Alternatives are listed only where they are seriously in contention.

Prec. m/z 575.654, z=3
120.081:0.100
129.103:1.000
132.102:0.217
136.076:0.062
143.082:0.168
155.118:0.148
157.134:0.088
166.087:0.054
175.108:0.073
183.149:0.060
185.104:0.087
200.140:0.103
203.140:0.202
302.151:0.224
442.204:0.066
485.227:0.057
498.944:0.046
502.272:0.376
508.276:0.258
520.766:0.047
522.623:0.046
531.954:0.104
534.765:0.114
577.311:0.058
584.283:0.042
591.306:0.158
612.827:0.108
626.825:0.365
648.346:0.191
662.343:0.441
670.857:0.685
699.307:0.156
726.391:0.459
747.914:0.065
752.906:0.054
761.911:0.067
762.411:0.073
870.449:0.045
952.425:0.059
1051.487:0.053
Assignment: [Formyl]-RQEAADRNVIAAKAAL
ID confidence: 0.75
Peaks accounted for: 132.102 is y1, 185.104 is b1, 203.140 is y2, 442.204 is b3, 485.227 is b8(2+), 534.765 is b9(2+), 584.283 is b5, 591.306 is b10(2+), 626.825 is b11(2+), 662.343 is b12(2+), 699.307 is b6, 726.391 is b13(2+), 752.906 is b14-H2O(2+), 761.911 is b14(2+), 762.411 is y15-NH3(2+), 952.425 is b8-NH3, 1051.487 is b9-NH3

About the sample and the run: The analysed material came from Nitrospira moscoviensis. Recorded for this sample: strain: M-1; genome: NZ_CP011801.1; material: cells; medium: NOB mineral salts medium with nitrite; setting: membrane bioreactor, steady state; extract: membrane protein fraction (DDM solubilised). The proteins had been digested by chymotrypsin. Tandem mass spectra were obtained on Q Exactive.